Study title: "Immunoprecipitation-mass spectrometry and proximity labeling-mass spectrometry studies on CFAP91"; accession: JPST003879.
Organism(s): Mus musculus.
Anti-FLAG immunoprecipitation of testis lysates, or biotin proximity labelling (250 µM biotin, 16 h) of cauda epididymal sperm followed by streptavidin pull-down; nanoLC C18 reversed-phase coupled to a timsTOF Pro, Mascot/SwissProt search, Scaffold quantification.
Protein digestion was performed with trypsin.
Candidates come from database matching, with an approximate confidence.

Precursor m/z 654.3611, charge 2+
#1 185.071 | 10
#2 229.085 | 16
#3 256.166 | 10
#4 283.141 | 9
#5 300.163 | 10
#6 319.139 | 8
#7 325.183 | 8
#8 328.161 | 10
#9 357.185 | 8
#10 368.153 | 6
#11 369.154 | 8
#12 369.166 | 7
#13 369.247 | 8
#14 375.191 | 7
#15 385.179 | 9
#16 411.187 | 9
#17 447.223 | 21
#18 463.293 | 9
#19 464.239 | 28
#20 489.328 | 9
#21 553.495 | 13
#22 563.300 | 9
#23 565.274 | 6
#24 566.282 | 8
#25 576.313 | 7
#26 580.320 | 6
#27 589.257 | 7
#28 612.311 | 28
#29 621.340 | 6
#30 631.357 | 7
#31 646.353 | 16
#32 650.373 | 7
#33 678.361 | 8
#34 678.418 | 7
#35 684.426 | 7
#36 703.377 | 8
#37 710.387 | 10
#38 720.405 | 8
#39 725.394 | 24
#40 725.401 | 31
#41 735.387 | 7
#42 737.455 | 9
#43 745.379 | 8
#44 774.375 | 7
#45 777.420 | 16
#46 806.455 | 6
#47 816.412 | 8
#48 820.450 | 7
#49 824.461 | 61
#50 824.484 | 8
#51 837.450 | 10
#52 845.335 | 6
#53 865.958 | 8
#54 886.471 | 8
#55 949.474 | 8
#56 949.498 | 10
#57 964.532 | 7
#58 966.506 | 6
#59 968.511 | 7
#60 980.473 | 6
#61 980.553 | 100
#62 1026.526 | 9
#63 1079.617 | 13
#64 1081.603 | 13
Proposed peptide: (cam)-GNVGVVLFNFGK
P(correct): 70%
Alternatives: something else (30%)
Interpreted peaks: 612.311 y(5); 725.401 y(6) +L; 824.461 y(7) +V; 980.553 y(9) +GV; 1079.617 y(10) +V; 328.161 b(3) +(cam)-GNV; 385.179 b(4) +G; 368.153 b(4)-NH3; 566.282 b(6)-NH3; 300.163 a(3); 357.185 a(4); 256.166 VGV internal; 319.139 NFG internal; 369.247 GVVL internal